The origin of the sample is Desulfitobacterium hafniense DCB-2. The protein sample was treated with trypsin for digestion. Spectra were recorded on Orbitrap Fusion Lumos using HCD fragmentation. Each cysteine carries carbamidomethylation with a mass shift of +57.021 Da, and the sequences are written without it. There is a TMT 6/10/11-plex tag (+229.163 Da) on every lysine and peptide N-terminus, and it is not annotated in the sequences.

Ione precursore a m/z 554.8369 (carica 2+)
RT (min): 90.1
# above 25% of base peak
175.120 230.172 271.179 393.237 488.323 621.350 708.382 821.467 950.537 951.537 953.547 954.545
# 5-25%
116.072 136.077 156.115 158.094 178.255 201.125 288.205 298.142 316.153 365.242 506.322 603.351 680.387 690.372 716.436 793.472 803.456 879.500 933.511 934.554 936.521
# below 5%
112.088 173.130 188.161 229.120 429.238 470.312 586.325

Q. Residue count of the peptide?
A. 7 residues.

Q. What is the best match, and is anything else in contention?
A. YIDSILR
Certainty: very high, 99%

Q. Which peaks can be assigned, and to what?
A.
112.088	imm. R-NH3
136.077	imm. Y
158.094	y_1-NH3
173.130	int. SI-CO
175.120	y_1
201.125	int. SI
229.120	int. ID
230.172	cleaved tag
271.179	y_2-NH3
288.205	y_2
298.142	int. IDS-H2O
316.153	int. IDS
365.242	a_1
393.237	b_1
429.238	int. IDSI
470.312	y_4-H2O
488.323	y_4
506.322	b_2
586.325	y_5-NH3
603.351	y_5
621.350	b_3
680.387	a_4
690.372	b_4-H2O
708.382	b_4
716.436	y_6
793.472	a_5
803.456	b_5-H2O
821.467	b_5
934.554	b_6

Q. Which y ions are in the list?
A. y1, y2, y4, y5 and y6.

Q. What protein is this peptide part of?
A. Primosome, DnaD subunit (Dhaf_2786, B8FX91), residues 200 to 206.